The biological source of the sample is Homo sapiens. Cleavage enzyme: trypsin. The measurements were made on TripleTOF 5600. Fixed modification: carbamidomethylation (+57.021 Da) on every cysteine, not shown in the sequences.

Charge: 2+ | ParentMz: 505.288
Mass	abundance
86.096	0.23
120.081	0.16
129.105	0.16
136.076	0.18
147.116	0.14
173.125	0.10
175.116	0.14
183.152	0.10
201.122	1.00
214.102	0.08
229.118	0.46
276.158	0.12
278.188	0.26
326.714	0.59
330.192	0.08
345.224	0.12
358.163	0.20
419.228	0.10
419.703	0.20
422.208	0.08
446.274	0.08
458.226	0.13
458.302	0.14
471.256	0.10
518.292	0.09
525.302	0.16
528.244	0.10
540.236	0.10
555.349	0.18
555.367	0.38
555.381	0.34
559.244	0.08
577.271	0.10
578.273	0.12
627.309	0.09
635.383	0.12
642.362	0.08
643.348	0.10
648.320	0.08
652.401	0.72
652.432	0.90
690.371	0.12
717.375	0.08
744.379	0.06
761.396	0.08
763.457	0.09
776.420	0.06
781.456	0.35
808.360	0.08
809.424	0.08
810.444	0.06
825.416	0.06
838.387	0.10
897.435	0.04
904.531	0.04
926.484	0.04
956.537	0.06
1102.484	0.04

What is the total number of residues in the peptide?
9 residues in total.

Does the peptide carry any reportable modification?
No reportable modification.

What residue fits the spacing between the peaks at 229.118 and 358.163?
Delta = 129.045; match: glutamate (E) (residue mass 129.043).

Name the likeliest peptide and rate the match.
DLEPPIVAR (0.99)

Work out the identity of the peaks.
y1 +R = 175.116; y3 +VA = 345.224; y4 +I = 458.302; y5 +P = 555.367; y5++ = 278.188; y6++ +P = 326.714; y7 +E = 781.456; b2 +DL = 229.118; b3 +E = 358.163; y6-NH3 = 635.383; y7-H2O = 763.457; a2 = 201.122; Imm-L/I = 86.096